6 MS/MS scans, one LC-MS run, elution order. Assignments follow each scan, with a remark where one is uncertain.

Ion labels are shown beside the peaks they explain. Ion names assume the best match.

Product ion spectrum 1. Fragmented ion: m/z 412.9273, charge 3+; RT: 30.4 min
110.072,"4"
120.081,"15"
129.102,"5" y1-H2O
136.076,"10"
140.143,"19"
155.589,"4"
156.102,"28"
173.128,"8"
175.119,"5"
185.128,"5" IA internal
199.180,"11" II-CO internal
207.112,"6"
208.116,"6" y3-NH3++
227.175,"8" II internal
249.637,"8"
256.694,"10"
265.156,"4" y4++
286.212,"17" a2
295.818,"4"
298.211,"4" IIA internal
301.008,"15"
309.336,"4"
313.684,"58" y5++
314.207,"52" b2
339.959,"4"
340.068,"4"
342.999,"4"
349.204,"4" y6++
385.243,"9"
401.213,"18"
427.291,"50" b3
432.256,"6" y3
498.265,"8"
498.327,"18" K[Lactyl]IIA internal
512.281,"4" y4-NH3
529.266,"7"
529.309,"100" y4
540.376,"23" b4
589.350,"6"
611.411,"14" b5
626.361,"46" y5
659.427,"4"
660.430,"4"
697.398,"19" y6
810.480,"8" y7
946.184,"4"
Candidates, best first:
* IK[Lactyl]IIAPPERK (confidence 0.80)

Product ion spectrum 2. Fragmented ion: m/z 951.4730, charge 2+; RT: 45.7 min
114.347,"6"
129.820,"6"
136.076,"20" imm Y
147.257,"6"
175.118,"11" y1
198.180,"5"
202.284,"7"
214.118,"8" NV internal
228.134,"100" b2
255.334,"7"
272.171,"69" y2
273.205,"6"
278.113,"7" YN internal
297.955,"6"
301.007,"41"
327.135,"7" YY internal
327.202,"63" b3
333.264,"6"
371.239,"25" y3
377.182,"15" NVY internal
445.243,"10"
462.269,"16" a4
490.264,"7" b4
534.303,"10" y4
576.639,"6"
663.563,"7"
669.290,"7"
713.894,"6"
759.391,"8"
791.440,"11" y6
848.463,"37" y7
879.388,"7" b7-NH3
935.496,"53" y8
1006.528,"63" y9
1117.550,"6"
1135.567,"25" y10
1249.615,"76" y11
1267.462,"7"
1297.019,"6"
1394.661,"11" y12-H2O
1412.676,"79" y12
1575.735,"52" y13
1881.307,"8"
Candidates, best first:
* INVYYNEASGGK[Lactyl]YVPR (confidence 0.90)
Matched intensity: 82%
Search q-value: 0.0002
Protein: Tubulin beta chain (LOC113208689, A0A6J1SKX3)
Position in protein: 47-62

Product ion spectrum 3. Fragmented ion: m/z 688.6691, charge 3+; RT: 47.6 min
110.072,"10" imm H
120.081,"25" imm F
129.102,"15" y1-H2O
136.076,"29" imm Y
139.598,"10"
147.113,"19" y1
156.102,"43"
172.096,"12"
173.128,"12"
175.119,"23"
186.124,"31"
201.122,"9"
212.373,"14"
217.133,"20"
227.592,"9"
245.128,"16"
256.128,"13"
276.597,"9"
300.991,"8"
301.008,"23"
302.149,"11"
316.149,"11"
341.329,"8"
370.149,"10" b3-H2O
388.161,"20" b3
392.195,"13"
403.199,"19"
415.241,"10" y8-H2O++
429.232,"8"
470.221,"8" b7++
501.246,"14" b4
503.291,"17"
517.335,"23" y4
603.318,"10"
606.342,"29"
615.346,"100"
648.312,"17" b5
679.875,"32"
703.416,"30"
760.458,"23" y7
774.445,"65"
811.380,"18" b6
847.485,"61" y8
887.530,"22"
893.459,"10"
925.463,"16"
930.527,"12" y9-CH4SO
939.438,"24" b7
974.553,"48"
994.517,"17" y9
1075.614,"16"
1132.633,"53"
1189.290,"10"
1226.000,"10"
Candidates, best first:
* SYHIFYQMM[Oxidation]SGSVK[Lactyl]GLK (confidence 0.80)
* SYHIFYQM[Oxidation]MSGSVK[Lactyl]GLK (confidence 0.05)

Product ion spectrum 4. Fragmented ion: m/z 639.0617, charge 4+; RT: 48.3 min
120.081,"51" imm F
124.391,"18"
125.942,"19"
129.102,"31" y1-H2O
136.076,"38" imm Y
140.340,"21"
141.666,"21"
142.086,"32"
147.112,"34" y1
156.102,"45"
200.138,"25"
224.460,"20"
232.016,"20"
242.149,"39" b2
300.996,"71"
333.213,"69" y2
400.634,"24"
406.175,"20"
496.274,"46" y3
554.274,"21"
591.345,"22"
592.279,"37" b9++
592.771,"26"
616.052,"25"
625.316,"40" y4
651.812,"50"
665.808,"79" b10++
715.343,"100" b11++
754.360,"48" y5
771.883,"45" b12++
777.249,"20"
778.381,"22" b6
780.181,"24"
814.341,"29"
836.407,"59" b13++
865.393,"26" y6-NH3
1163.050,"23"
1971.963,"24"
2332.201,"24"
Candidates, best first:
* LQQFFNHHMFVLEQEEYK[Carboxymethyl]K (confidence 0.75)

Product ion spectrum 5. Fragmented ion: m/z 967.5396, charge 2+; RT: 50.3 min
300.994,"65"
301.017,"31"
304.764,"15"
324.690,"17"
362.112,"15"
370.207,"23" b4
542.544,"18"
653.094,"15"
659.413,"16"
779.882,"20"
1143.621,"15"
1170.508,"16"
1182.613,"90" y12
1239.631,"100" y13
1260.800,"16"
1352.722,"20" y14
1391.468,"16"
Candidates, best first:
* GVNVVLLGPPGSGK[Lactyl]GTQGPK (confidence 0.25)

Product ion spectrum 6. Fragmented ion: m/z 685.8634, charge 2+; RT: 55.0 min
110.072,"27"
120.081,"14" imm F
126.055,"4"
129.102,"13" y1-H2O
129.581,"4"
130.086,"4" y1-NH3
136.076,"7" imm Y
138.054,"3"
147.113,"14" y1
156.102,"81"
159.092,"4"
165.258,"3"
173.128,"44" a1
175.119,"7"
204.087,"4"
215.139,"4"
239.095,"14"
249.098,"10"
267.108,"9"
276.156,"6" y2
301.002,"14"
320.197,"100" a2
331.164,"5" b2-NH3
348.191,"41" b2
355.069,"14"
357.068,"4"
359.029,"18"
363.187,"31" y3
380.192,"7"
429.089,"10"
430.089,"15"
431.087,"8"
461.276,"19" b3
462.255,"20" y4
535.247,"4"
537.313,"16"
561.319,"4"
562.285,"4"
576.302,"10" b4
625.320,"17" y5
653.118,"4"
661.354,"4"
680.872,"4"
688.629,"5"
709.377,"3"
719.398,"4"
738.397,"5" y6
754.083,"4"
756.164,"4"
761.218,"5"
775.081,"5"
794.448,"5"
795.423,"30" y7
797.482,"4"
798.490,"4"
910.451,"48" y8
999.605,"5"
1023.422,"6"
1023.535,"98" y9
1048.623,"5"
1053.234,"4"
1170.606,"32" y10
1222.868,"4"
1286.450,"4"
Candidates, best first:
* K[Lactyl]FLDGLYVSEK (confidence 0.90)
Matched intensity: 60%
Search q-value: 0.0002
Protein: Large ribosomal subunit protein uL6 (LOC113208369, A0A6J1SP72)
Position in protein: 172-182

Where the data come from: In terms of species, the sample is from Frankliniella sp. BIOUG14947-G11. Whole thrips ground in liquid nitrogen, urea lysis, TCA precipitation, trypsin digestion, anti-L-lactyllysine antibody immunoaffinity enrichment; nanoLC reversed-phase C18, 60 min gradient, Orbitrap data-dependent MS/MS (HCD). Experimental condition: material: whole insect; extract: anti-lactyllysine immunoaffinity enrichment. The peptides result from digestion with trypsin. Data were collected with HCD fragmentation on Q Exactive HF.